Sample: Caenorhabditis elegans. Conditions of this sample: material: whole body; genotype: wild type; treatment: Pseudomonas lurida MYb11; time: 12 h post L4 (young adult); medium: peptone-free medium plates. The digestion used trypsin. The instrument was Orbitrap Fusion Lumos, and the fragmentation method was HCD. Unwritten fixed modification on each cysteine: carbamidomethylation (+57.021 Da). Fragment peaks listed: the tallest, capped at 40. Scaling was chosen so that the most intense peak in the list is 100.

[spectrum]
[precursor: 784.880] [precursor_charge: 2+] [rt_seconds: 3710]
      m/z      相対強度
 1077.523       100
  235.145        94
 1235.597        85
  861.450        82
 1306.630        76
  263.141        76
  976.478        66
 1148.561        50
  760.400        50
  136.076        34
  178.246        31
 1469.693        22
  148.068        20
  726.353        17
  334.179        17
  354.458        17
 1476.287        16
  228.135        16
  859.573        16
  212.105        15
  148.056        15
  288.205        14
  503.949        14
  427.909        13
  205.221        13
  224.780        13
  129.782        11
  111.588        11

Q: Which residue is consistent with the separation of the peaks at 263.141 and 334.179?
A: Spacing 71.038 -> alanine (A), residue mass 71.037.

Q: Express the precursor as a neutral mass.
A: It is 1567.745 Da, since (m/z − 1.00728) × 2 gives that value.

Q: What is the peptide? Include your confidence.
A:
- VYASATDTGANTEIR, near certain, 99%

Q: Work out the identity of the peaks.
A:
136.076	imm Y
235.145	a_2
263.141	b_2
288.205	y_2
334.179	b_3
726.353	y_14-H2O^2
760.400	y_7
861.450	y_8
976.478	y_9
1077.523	y_10
1148.561	y_11
1235.597	y_12
1306.630	y_13
1469.693	y_14